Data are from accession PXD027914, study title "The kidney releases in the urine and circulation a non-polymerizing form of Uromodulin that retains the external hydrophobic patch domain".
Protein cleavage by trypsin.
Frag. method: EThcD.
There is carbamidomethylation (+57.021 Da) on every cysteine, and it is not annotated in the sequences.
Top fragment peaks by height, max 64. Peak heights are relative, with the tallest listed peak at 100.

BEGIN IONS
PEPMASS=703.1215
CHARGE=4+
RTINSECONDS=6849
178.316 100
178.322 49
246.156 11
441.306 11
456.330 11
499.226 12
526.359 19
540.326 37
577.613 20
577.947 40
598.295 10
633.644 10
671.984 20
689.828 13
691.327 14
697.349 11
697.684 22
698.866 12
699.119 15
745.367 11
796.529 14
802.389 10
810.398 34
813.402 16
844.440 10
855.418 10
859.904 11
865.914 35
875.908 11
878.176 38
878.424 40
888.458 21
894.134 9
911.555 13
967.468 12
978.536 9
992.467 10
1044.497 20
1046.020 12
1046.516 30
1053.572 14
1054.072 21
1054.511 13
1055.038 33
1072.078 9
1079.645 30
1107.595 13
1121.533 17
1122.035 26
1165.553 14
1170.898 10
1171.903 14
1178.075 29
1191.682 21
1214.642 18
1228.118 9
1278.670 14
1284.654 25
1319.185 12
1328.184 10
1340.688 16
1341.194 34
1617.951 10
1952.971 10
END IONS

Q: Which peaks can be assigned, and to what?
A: y8 (796.529), y9 +D (911.555), y11 +PA (1079.645), y11²⁺ (540.326), z4 (456.330), z12 (1191.682), z19²⁺ (978.536), b16²⁺ (865.914), b16³⁺ (577.613), b18³⁺ +PA (633.644), b19³⁺ +D (671.984), b26³⁺ (888.458), c5 (499.226), c6 +V (598.295), c8 +AW (855.418), c9 +H (992.467), c13²⁺ (689.828), c15²⁺ +LQ (810.398), c20²⁺ (1044.497), c22²⁺ +GP (1121.533), c23²⁺ +L (1178.075), c26²⁺ +VLI (1340.688), c26³⁺ (894.134), y26-NH3²⁺ (1328.184), z16+H (1617.951), precursor-NH3⁴⁺ (698.866), b16³⁺+i (577.947), precursor-NH3⁴⁺+i (699.119), c22²⁺+i (1122.035), c26²⁺+i (1341.194)

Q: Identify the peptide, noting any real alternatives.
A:
1. HTAGDVAWHSDAILQQPADGGPLVLIK | 0.99

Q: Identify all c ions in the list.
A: c5, c6, c8, c9, c13, c15, c20, c22, c23 and c26.

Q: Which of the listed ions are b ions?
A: b16, b18, b19 and b26.

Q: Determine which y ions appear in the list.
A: y8, y9 and y11.

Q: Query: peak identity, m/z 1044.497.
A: It is c20²⁺ at m/z 1044.497: the first 20 residues (HTAGDVAWHSDAILQQPADG), charge 2+.